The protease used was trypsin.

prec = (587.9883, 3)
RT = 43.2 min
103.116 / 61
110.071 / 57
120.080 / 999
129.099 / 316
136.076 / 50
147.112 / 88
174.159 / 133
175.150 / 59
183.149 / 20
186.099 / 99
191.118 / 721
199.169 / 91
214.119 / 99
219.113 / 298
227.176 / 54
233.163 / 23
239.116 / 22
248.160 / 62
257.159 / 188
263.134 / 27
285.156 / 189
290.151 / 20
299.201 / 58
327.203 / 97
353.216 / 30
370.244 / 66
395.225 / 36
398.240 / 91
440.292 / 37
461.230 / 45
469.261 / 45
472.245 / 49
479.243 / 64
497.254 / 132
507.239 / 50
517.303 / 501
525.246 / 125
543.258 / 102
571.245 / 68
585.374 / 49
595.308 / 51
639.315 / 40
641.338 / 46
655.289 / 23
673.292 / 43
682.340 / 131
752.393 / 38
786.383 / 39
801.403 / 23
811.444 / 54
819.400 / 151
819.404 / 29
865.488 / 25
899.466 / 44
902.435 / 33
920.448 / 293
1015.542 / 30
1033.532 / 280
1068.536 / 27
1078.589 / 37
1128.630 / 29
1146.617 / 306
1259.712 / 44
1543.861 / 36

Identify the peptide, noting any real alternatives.
* AFAGGVIIITHSAEFTK (0.99)

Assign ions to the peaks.
y1: 147.112
y2: 248.160
y3: 395.225
y5: 595.308
y6: 682.340
y7: 819.400
y8: 920.448
y9: 1033.532
y10: 1146.617
y15: 1543.861
b2: 219.113
b3: 290.151
y8-18: 902.435
a2: 191.118
GGV internal: 214.119
II internal: 227.176
TH internal: 239.116
AGGV internal: 285.156
GGVI internal: 327.203
imm. H: 110.071
imm. F: 120.080

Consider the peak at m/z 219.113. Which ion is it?
Peak at m/z 219.113, assigned b2: the first 2 residues (AF), charge 1+.

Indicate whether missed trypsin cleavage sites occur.
No.

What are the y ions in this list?
y1, y2, y3, y5, y6, y7, y8, y9, y10 and y15.

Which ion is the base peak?
At m/z 120.080 the ion is imm. F, which denotes the immonium ion of phenylalanine.